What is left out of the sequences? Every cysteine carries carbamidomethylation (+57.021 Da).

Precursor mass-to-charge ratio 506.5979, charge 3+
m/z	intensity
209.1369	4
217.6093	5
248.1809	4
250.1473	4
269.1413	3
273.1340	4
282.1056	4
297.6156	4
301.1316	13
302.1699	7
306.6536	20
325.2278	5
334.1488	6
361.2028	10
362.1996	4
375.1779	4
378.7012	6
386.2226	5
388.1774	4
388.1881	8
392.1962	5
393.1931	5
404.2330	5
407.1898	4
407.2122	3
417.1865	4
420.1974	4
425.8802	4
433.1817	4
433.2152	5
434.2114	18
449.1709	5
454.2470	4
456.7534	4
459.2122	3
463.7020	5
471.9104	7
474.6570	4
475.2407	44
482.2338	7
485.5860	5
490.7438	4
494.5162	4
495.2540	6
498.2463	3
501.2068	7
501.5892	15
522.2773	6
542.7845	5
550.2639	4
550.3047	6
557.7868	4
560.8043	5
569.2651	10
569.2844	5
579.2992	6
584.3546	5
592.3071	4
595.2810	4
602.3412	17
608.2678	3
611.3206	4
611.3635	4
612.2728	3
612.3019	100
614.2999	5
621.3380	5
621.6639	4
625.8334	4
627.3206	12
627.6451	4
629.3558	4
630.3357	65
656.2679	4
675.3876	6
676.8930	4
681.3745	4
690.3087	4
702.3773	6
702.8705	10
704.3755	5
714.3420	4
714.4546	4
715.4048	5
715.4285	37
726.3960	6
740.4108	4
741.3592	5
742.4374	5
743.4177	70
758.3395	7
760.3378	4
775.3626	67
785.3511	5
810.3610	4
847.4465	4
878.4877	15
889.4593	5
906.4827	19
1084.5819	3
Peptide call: NYRPVIYHNWR
Confidence in the match: very high
Molecular formula: C71H100N22O16
Calculated monoisotopic mass: 1516.7688 Da
Bond coverage: 7 of 10
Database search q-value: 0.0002
Precursor neutral mass: 1516.772 Da
Residues whose order the peaks leave open: Y2-R3, P4-V5, W10-R11
Labelled peaks: {"y4+": 612.3019, "b6+": 743.4177, "y5+": 775.3626, "b5+": 630.3357, "y3+": 475.2407, "a6+": 715.4285, "y4++": 306.6536, "b7+": 906.4827, "b3+": 434.2114, "a5+": 602.3412, "a7+": 878.4877, "int(YH)": 301.1316, "y2+": 361.2028, "y5++": 388.1881, "y5-NH3+": 758.3395, "y10++": 702.3773, "b6-NH3+": 726.3960, "b8++": 522.2773, "b9++": 579.2992, "y8++": 542.7845, "b3++": 217.6093, "b7-NH3+": 889.4593, "int(YH-CO)": 273.1340, "y4-NH3+": 595.2810, "b3-NH3+": 417.1865, "y8+": 1084.5819}

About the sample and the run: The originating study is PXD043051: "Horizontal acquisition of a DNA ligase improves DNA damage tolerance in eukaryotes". The biological source of the sample is Adineta vaga. The sample: material: whole animal soluble protein extract. Proteins were digested with trypsin. The instrument in this experiment was timsTOF Pro.